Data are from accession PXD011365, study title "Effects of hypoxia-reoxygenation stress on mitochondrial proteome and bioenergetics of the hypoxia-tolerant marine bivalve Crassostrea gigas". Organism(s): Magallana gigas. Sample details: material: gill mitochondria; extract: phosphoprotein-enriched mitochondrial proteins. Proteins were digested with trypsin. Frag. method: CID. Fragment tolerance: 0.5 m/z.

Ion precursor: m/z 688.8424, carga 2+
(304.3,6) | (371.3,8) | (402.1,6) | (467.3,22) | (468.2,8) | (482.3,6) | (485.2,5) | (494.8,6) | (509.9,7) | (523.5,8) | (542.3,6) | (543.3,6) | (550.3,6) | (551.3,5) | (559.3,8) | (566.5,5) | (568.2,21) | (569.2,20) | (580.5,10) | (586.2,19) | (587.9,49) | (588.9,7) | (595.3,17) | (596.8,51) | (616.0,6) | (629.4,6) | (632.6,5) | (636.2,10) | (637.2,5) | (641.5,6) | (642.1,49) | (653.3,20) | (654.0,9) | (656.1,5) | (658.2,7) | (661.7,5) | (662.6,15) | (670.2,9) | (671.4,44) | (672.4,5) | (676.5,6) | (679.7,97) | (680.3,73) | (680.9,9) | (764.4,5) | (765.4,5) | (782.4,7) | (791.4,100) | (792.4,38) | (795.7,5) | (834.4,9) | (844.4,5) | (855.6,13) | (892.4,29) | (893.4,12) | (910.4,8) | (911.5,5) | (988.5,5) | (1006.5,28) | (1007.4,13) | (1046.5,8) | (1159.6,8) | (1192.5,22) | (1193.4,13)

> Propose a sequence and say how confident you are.
AIGENTPVQYER
Match confidence: 99%

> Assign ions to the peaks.
304.3  y2
595.3  y4
791.4  y6
892.4  y7
1006.5  y8
1192.5  y10
596.8  y10++
653.3  y11++
371.3  b4
485.2  b5
586.2  b6
782.4  b8
910.4  b9
988.5  y8-H2O
559.3  y9-H2O++
587.9  y10-H2O++
764.4  b8-H2O
765.4  b8-NH3
467.3  y3 or b5-H2O
568.2  b6-H2O or y9++
679.7  prec-H2O++
792.4  y6 isotope
911.5  b9 isotope
1007.4  y8 isotope
1193.4  y10 isotope

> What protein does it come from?
G_PROTEIN_RECEP_F1_2 domain-containing protein (CGI_10007698, K1PDT2), residues 214 to 225; number of other genes with the same peptide: 5.